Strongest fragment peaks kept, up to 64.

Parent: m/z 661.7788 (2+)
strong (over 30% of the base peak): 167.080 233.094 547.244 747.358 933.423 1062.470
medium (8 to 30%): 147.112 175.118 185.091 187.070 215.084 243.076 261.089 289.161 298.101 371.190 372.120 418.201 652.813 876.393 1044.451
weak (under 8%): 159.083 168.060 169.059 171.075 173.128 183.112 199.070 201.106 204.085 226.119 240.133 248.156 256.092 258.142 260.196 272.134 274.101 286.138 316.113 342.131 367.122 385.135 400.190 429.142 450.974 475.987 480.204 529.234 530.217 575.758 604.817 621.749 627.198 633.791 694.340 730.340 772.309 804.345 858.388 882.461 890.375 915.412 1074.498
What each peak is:
- 175.12: y1
- 289.16: y2
- 418.20: y3
- 547.24: y4
- 747.36: y6
- 876.39: y7
- 933.42: y8
- 1062.47: y9
- 261.09: b2
- 272.13: y2-NH3
- 400.19: y3-H2O
- 529.23: y4-H2O
- 530.22: y4-NH3
- 730.34: y6-NH3
- 858.39: y7-H2O
- 915.41: y8-H2O
- 1044.45: y9-H2O
- 243.08: b2-H2O
- 372.12: b3-H2O
- 429.14: b4-H2O
- 233.09: a2
- 169.06: EG-H2O internal
- 187.07: EG internal
- 256.09: GES-H2O internal
- 274.10: GES internal
- 298.10: EGE-H2O internal
- 316.11: EGE internal
Leading candidate: EMEGESLEENR, very strong, 99%
Calculated mass: 1321.5456 Da | Precursor mass error: -1.9 ppm | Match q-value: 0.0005 | Order not shown by the fragments: E1-M2, S6-L7

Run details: The sample was sourced from Arabidopsis thaliana. The digest was prepared with trypsin.